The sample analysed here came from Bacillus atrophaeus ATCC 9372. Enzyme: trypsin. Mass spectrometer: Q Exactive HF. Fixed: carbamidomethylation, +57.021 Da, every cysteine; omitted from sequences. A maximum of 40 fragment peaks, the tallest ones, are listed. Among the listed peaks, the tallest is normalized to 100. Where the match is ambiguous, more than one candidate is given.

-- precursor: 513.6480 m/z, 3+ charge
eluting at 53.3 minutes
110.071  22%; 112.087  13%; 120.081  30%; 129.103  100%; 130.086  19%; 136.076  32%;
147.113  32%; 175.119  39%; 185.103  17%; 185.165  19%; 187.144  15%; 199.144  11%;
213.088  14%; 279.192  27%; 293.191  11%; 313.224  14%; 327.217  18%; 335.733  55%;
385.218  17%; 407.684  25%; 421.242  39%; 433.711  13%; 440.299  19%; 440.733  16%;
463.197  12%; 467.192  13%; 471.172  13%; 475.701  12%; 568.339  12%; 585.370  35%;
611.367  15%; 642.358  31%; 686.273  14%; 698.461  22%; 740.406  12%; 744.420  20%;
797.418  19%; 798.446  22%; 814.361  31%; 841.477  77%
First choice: KKQSILPDNGVVLK
Probability: 0.90
Chemical formula: C69H123N19O20
Share of listed intensity explained: 38%
Bonds covered: 5 of 13
Observed mass: 1537.922 Da
Order not shown by the fragments: Q3-I5, D8-L13
Interpreted peaks: 129.103 = b2++ | 841.477 = y8 | 421.242 = y8++ | 585.370 = b5 | 147.113 = y1 | 698.461 = b6 | 744.420 = y7 | 130.086 = y1-NH3 | 568.339 = b5-NH3 | 293.191 = b5++